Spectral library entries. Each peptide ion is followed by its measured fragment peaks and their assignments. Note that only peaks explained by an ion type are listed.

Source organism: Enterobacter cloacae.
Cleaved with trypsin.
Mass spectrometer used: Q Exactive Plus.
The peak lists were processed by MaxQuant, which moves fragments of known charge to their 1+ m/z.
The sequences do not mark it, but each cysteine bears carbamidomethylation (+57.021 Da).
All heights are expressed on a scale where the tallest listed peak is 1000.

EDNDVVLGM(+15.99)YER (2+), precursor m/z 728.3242
136.076/160 <immonium Y>
175.119/411 <y1>
227.067/110 <b2-H2O>
245.077/166 <b2>
329.145/127 <internal NDV>
341.109/253 <b3-H2O>
345.104/114 <internal DND>
456.137/714 <b4-H2O>
474.148/329 <b4>
555.204/121 <b5-H2O>
573.219/128 <b5>
607.284/627 <y5-CH4SO>
671.281/869 <y5>
720.370/637 <y6-CH4SO>
784.366/1000 <y6>
819.437/896 <y7-CH4SO>
918.511/150 <y8-CH4SO>
982.513/134 <y8>
Match confidence: 99%

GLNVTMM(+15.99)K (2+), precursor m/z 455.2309
104.054/49 <immonium M>
129.103/297 <y1-H2O>
130.087/107 <y1-NH3>
143.118/1000 <a2>
147.113/140 <y1>
171.113/313 <b2>
230.150/41 <y2-CH4SO>
285.159/144 <b3>
294.148/205 <y2>
361.190/39 <y3-CH4SO>
425.187/137 <y3>
462.239/212 <y4-CH4SO>
526.237/469 <y4>
561.305/137 <y5-CH4SO>
625.305/128 <y5>
675.351/322 <y6-CH4SO>
722.323/96 <y6-NH3>
739.349/378 <y6>
Match confidence: 98%

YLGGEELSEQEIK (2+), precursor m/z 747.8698
115.051/16 <internal GG>
129.103/22 <y1-H2O>
130.087/26 <y1-NH3>
136.076/666 <immonium Y>
147.113/65 <y1>
171.113/13 <internal LG>
187.072/24 <internal GE>
228.135/14 <internal LGG>
244.094/48 <internal GGE>
249.160/754 <a2>
258.108/21 <internal EQ>
259.093/15 <internal EE>
260.197/51 <y2>
277.155/191 <b2>
316.116/13 <internal GEE>
334.177/44 <b3>
345.142/16 <internal SEQ>
357.178/26 <internal LGGE>
371.232/16 <y3-H2O>
373.136/37 <internal GGEE>
387.152/10 <internal EQE>
389.241/37 <y3>
458.223/24 <internal LSEQ>
474.182/31 <internal SEQE>
492.248/17 <a5>
499.289/16 <y4-H2O>
500.276/28 <y4-NH3>
517.299/78 <y4>
520.243/15 <b5>
646.343/61 <y5>
649.284/18 <b6>
733.375/285 <y6>
846.459/190 <y7>
957.491/17 <y8-H2O>
958.479/10 <y8-NH3>
975.501/173 <y8>
1104.547/60 <y9>
1161.566/120 <y10>
1200.578/54 <y11-H2O>
1218.588/1000 <y11>
1331.672/79 <y12>
Match confidence: 99%

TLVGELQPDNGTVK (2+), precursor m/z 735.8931
102.056/41 <immonium E>
129.102/63 <y1-H2O>
130.087/25 <y1-NH3>
147.113/66 <y1>
157.098/64 <internal VG>
185.165/54 <internal LV-CO>
187.072/37 <internal GE>
187.145/486 <a2>
213.160/70 <internal LV>
215.139/674 <b2>
242.150/64 <internal LQ>
286.141/99 <internal VGE>
300.154/37 <internal GEL>
314.207/66 <b3>
482.254/46 <b5-H2O>
500.274/54 <b5>
518.294/134 <y5>
713.339/60 <y7-NH3>
730.374/1000 <y7>
840.412/61 <y8-H2O>
841.411/145 <y8-NH3>
858.428/121 <y8>
971.507/197 <y9>
1157.579/533 <y11>
1256.640/129 <y12>
Match confidence: 99%